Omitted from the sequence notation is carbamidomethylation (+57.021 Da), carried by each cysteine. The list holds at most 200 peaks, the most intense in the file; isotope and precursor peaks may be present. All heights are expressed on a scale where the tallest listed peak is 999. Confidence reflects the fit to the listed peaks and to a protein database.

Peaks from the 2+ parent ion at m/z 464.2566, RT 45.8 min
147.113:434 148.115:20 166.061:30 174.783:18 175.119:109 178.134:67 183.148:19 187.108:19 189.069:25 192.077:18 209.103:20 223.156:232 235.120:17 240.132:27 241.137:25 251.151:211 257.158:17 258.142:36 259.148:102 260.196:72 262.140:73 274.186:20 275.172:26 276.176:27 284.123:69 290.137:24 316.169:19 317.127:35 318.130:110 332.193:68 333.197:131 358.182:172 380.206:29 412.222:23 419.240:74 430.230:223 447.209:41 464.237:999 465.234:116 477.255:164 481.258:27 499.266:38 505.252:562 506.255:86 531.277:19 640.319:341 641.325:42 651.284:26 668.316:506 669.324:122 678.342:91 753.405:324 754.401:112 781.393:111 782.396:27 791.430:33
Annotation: y1 +K at 147.113 | y2 +I at 260.196 | b3 +RSN at 358.182 | b4 +F at 505.252 | b5 +Y at 668.316 | b6 +I at 781.393 | b5-NH3 at 651.284 | a4 at 477.255 | a5 at 640.319 | a6 at 753.405 | y1 13C at 148.115 | b4 13C at 506.255 | a5 13C at 641.325 | b5 13C at 669.324 | b6 13C at 782.396
Leading candidate: RSNFYIK
Confidence in the match: 0.85
Mods: none; Share of listed intensity explained: 47%; Backbone bonds with an ion: 4 of 6; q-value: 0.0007; Observed mass: 926.499 Da; Stretches of unproven order: R1-N3

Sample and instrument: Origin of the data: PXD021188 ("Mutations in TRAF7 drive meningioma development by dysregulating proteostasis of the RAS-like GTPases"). The biological material was derived from Homo sapiens. Recorded for this sample: material: primary meningeal cells; extract: tryptic digest, total proteome. Protease used: trypsin. Spectra were acquired on Q Exactive HF.